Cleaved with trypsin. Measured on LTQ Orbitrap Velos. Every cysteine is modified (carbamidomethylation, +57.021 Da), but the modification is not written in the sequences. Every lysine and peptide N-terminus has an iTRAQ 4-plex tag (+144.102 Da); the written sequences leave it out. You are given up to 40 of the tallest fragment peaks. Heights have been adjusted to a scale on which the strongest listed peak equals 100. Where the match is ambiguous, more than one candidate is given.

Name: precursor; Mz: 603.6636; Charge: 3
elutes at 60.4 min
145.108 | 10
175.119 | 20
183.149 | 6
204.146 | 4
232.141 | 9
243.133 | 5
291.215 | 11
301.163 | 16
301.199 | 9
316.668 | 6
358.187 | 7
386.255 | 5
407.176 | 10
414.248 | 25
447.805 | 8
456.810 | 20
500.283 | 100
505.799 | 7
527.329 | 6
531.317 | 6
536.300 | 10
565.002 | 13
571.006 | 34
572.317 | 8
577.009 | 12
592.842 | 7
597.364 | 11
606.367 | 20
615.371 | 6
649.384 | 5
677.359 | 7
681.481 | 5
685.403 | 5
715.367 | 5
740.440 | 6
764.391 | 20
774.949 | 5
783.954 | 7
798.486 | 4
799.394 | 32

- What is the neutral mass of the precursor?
  The value is 1807.969 Da, the product of (m/z − 1.00728) and 3.

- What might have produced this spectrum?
  - SS[Phospho]IIIKPSDPVER | 95%

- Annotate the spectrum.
  500.283: y4
571.006: precursor-H3PO4³⁺
799.394: y7
414.248: b3-H3PO4
456.810: b6-H3PO4²⁺
175.119: y1
606.367: b9-H3PO4²⁺
301.163: b2-H3PO4
536.300: y8²⁺
145.108: whole tag
232.141: b1
572.317: internal KPSD
505.799: b6²⁺
592.842: y9²⁺
740.440: y12-H3PO4²⁺
527.329: b4-H3PO4
649.384: y10²⁺
204.146: a1

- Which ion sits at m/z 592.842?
  At m/z 592.842 the ion is y9²⁺, which denotes the last 9 residues (IKPSDPVER), charge 2+.

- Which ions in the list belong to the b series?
  b1 and b6.

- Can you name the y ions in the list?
  y1, y4, y7, y8, y9 and y10.